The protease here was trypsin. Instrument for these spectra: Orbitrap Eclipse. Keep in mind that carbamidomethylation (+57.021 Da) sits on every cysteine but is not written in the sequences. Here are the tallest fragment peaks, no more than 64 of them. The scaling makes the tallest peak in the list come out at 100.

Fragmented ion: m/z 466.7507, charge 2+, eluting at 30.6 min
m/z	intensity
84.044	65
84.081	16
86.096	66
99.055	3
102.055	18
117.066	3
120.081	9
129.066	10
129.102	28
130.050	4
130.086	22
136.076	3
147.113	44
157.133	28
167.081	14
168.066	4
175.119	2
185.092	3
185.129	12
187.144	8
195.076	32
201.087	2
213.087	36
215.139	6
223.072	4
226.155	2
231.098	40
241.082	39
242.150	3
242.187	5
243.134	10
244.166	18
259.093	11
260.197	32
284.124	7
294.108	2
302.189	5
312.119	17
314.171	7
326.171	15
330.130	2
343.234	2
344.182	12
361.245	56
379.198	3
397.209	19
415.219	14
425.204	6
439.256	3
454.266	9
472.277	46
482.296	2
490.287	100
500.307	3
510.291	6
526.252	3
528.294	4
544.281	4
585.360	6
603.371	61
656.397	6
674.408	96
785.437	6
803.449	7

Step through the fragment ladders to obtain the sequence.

Converting the precursor at m/z 466.7507 (2+) to neutral mass gives 931.487 Da.

y series, read from the C-terminus, starting from water plus a proton (19.018):
y1 147.113: +128.095 = K
y2 260.197: +113.084 = L/I
y3 361.245: +101.048 = T
y4 490.287: +129.042 = E
y5 603.371: +113.084 = L/I
y6 674.408: +71.037 = A
y7 803.449: +129.041 = E
Step from the final y ion to the whole peptide (MH+): 129.05 = E

b ions, from the N-terminus, starting at a proton (1.007):
b2 259.093: +258.086 = a gap consistent with E + E
b3 330.130: +71.037 = A

The spectrum matches EEALETLK, whose calculated mass is 931.486 Da. The steps do not tell L from I, so the letters chosen there are not shown by the ladders.

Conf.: confident
Peak assignments: 84.044 immonium E-H2O | 84.081 immonium K-NH3 | 86.096 immonium L/I | 102.055 a1 | 129.102 y1-H2O | 130.086 y1-NH3 | 147.113 y1 | 157.133 internal AL-CO | 185.129 internal AL | 187.144 internal TL-CO | 201.087 internal EA | 215.139 internal TL | 231.098 a2 | 241.082 b2-H2O | 242.187 y2-H2O | 243.134 internal LE | 259.093 b2 | 260.197 y2 | 302.189 y5++ | 312.119 b3-H2O | 314.171 internal EAL | 326.171 internal LET-H2O | 330.130 b3 | 343.234 y3-H2O | 344.182 internal LET | 361.245 y3 | 415.219 internal ALET | 425.204 b4-H2O | 472.277 y4-H2O | 490.287 y4 | 585.360 y5-H2O | 603.371 y5 | 656.397 y6-H2O | 674.408 y6 | 785.437 y7-H2O | 803.449 y7